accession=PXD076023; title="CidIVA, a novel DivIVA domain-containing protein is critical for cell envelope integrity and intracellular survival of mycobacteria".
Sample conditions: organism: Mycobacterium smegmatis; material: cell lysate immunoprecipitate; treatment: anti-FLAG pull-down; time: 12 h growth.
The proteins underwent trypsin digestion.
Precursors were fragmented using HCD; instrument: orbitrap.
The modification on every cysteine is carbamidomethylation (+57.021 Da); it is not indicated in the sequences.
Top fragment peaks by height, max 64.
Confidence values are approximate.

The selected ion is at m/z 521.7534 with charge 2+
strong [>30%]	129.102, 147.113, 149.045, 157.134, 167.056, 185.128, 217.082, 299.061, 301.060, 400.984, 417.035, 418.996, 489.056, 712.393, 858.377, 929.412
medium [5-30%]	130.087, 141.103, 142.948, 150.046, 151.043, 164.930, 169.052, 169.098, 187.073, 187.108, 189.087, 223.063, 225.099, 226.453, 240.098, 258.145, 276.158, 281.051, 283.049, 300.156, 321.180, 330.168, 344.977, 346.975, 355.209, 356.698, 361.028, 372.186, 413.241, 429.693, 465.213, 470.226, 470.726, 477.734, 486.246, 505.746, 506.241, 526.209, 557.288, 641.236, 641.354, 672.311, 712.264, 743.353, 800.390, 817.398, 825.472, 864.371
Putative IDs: {"LADADAMHAK": "99%"}
Calculated monoisotopic mass: 1041.4913 Da
Precursor error: +0.9 ppm
Matched intensity: 30%
Bond coverage: 8 of 9
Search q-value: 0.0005
Order not shown by the fragments: H8-A9
Peak assignments:
m/z 147.113: y1
m/z 355.209: y3
m/z 486.246: y4
m/z 557.288: y5
m/z 672.311: y6
m/z 743.353: y7
m/z 372.186: y7^2
m/z 858.377: y8
m/z 429.693: y8^2
m/z 929.412: y9
m/z 465.213: y9^2
m/z 185.128: b2
m/z 300.156: b3
m/z 129.102: y1-18
m/z 130.087: y1-17
m/z 157.134: a2